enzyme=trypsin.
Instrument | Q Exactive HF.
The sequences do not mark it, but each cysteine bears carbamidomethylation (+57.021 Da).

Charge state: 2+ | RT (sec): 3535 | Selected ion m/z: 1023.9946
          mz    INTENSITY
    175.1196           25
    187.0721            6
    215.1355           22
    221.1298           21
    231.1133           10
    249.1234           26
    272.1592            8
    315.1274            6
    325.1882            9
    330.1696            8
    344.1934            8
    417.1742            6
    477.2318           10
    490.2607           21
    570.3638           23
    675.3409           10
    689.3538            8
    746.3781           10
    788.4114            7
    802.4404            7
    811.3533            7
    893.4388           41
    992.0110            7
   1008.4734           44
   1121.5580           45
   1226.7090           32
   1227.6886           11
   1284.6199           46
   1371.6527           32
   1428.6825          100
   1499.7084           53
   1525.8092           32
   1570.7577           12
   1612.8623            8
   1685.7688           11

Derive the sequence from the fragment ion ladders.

Precursor record: m/z 1023.9946 | charge 2+ | neutral mass 2045.975 Da.

The y ladder begins at 19.018 (water plus a proton) and is read from the C-terminus:
y1 175.1196: +156.1018 = R
y ion 490.2607: +315.1411 = a gap that may be E + W (this step gives no order)
y ion 675.3409: +185.0802 = a gap that may be A + N, or G + Q (this step gives no order)
y ion 746.3781: +71.0372 = A
y ion 893.4388: +147.0607 = F
y ion 1008.4734: +115.0346 = D
y ion 1121.5580: +113.0846 = L/I
y ion 1284.6199: +163.0619 = Y
y ion 1371.6527: +87.0328 = S
y ion 1428.6825: +57.0298 = G
y ion 1499.7084: +71.0259 = A
y ion 1570.7577: +71.0493 = A
y ion 1685.7688: +115.0111 = D
Delta mass, final y ion to intact peptide (MH+): 361.21 = an unread stretch

Reading from the N-terminal end, the b series starts at a proton (1.007):
b2 249.1234: +248.1161 = a gap that may be F + T (this step gives no order)
b4 477.2318: +228.1084 = a gap that may be D + L/I, or E + V, or M + P (this step gives no order)

Between the cleavages of b 249.1234 and y 1685.7688, by the precursor mass: 113.10 = L/I

Together the steps give {248.1161}LDAAGSYLDFA{185.0802}{315.1411}R, with each open stretch written as its mass. Any L could be I.

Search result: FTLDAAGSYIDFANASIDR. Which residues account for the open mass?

FT weighs 248.116, for the gap of 248.1161.
NA weighs 185.080, for the gap of 185.0802.
SID weighs 315.143, for the gap of 315.1411.
Peptide mass: 2045.969 Da (calculated).

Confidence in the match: very strong
Fragment assignments:
| m/z | ion |
|---|---|
| 175.1196 | y1 |
| 187.0721 | internal-DA |
| 221.1298 | a2 |
| 231.1133 | b2-H2O |
| 249.1234 | b2 |
| 272.1592 | internal-ASI |
| 315.1274 | internal-DAAG |
| 344.1934 | b3-H2O |
| 477.2318 | b4 |
| 490.2607 | y4 |
| 675.3409 | y6 |
| 746.3781 | y7 |
| 893.4388 | y8 |
| 1008.4734 | y9 |
| 1121.5580 | y10 |
| 1284.6199 | y11 |
| 1371.6527 | y12 |
| 1428.6825 | y13 |
| 1499.7084 | y14 |
| 1570.7577 | y15 |
| 1685.7688 | y16 |